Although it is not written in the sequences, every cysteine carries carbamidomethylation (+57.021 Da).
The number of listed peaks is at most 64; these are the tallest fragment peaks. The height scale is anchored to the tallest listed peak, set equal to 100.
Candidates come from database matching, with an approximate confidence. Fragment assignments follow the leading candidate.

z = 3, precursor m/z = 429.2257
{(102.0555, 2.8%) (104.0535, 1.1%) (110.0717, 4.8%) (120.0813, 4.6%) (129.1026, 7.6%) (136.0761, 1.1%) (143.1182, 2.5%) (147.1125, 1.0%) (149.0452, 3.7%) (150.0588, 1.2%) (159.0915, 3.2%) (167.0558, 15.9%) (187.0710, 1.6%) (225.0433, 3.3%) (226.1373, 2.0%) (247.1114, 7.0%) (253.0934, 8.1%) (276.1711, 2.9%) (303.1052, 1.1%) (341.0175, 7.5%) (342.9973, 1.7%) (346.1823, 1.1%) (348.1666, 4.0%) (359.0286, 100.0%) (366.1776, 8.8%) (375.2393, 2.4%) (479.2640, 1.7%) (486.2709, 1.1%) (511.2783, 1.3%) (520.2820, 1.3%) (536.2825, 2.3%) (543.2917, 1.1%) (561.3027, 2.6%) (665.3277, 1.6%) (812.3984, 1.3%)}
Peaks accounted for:
mz,ion
150.0588,y1 +M
247.1114,y2 +P
346.1823,y3 +V
253.0934,b2 +HD
366.1776,b3 +I
479.2640,b4 +I
536.2825,b5 +G
665.3277,b6 +E
812.3984,b7 +F
520.2820,b9++ +KV
348.1666,b3-H2O
511.2783,b9-H2O++
375.2393,int(FKV)
102.0555,imm E
104.0535,imm M
110.0717,imm H
120.0813,imm F
Sequence: HDIIGEFKVPM
Confidence: firm, 99%
Mods: none
Chemical formula: C59H92N14O16S
Calculated mass: 1284.6536 Da
Explained intensity: 26%
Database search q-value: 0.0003
Protein match: Synaptotagmin-1 (SYT1, P21579)
Species: Homo sapiens
Termini: one end was not made by the enzyme

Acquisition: Sample: Homo sapiens. Non-targeted proteomics of post-mortem brain tissue from Parkinson's disease patients with a GBA1 mutation, idiopathic Parkinson's disease patients and matched controls. The study asks how protein levels and pathways differ between these groups across five brain regions. Recorded for this sample: material: brain tissue; clinical group: idiopathic Parkinson's disease. The sample was digested using trypsin. Fragment spectra were generated by HCD and measured on Q Exactive HF.